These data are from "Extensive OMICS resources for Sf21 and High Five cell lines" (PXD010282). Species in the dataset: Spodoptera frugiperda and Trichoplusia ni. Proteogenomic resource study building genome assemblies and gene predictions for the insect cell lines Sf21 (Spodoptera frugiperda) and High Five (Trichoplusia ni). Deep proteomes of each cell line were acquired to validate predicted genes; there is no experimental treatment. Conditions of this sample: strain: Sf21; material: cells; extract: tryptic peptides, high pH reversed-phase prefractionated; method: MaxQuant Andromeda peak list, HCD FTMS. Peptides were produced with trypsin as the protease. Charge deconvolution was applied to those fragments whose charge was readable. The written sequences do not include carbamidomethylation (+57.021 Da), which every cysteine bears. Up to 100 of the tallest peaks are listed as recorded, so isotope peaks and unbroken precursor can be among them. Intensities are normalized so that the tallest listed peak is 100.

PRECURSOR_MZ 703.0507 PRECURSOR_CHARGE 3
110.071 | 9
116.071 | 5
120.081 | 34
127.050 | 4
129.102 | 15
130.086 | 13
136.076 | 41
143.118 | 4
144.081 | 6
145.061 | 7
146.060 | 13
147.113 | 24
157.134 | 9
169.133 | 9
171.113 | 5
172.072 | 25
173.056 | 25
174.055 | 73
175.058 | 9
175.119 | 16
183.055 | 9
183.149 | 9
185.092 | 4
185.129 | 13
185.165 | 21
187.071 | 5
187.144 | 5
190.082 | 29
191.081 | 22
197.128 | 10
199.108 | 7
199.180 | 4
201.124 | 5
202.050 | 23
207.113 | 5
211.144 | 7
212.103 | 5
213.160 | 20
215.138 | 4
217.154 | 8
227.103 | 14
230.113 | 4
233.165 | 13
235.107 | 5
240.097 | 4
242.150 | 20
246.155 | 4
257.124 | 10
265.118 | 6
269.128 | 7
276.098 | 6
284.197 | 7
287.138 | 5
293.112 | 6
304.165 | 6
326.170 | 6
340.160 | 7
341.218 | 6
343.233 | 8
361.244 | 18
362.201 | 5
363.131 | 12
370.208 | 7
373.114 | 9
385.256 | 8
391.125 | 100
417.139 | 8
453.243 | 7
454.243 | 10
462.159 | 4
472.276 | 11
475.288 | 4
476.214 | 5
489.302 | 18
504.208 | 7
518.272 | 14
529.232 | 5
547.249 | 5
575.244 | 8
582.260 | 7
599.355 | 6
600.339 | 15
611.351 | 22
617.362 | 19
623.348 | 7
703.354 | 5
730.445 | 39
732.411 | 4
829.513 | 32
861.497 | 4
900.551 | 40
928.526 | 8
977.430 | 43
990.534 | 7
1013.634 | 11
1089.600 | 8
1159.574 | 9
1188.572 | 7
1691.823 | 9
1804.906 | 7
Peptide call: VLFICTANVVEHIPEPLR 90%
PTMs: only the fixed ones
Elemental formula: C96H155N25O26S
Theoretical neutral mass: 2106.1296 Da
Error: +0.3 ppm
Residues whose order the peaks leave open: V1-L2, F3-V9, H12-I13, P14-E15, P16-L17
Explained peaks: 110.071: imm. H, 120.081: imm. F, 175.119: y1, 185.165: a2, 213.160: b2, 385.256: y3, 611.351: y5, 861.497: y7, 990.534: y8, 1089.600: y9